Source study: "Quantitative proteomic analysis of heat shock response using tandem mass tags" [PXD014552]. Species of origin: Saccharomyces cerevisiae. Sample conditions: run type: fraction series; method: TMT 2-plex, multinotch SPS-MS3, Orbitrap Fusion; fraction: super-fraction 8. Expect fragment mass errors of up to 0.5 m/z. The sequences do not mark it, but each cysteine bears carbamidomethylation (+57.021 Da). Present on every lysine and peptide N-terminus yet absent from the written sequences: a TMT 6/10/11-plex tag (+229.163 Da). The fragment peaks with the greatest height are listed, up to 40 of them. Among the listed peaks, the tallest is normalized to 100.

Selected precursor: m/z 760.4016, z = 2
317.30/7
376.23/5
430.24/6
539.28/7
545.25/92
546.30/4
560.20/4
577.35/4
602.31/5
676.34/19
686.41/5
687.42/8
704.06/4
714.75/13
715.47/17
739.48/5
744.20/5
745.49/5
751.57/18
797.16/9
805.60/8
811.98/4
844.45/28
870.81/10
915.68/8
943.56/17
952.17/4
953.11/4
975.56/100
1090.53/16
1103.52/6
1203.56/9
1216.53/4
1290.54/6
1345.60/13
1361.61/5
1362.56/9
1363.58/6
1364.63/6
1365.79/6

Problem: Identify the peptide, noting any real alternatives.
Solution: SIDGIEVCLER
Estimated confidence: 99%

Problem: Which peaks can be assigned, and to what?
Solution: b(1) = 317.30, b(2) = 430.24, b(3) = 545.25, b(3) isotope = 546.30, y(4)-NH3 = 560.20, y(4) = 577.35, b(4) = 602.31, y(5) = 676.34, a(5) = 687.42, b(5) = 715.47, precursor-H2O²⁺ = 751.57, b(6) = 844.45, b(7) = 943.56, y(8) = 975.56, y(9) = 1090.53, b(8) = 1103.52, y(10) = 1203.56, b(9) = 1216.53, b(10) = 1345.60

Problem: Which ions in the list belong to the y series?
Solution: y4, y5, y8, y9 and y10.

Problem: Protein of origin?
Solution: UBP3-associated protein BRE5 (BRE5, P53741), residues 474 to 484.

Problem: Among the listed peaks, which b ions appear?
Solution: b1, b2, b3, b4, b5, b6, b7, b8, b9 and b10.